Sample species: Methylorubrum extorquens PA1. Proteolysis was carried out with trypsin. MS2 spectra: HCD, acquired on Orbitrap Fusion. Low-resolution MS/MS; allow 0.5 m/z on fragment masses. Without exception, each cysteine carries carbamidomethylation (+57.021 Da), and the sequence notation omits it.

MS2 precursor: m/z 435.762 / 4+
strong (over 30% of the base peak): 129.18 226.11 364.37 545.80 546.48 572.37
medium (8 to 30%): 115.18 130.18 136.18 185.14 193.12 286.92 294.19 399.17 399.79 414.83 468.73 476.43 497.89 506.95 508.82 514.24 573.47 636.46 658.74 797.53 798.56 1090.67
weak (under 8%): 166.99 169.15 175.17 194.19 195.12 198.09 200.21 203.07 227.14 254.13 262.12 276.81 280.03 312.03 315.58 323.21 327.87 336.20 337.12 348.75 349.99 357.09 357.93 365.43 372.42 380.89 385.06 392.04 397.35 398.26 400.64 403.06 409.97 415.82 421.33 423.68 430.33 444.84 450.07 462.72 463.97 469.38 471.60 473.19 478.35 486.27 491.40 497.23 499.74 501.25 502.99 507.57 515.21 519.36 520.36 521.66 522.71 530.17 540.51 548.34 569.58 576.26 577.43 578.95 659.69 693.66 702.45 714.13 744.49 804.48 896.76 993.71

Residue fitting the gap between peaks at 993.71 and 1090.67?
The spacing of 96.96 matches proline (P), whose residue mass is 97.05.

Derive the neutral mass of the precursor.
By the relation M = (m/z − 1.00728) × 4, M is 1739.019 Da.

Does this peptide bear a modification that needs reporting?
No, there is none to report.

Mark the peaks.
y1 (175.17) | y5 (572.37) | y5(2+) (286.92) | y7 (797.53) | y7(2+) (399.17) | y9 (993.71) | y10 (1090.67) | y10(2+) (545.80) | y10(3+) (364.37) | y12(2+) (658.74) | b2 (200.21) | y5 iso1 (573.47) | y7 iso1 (798.56)

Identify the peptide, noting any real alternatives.
AKPQPKPPVPKPQTAR
Reliability: 98%
Competing matches: nothing close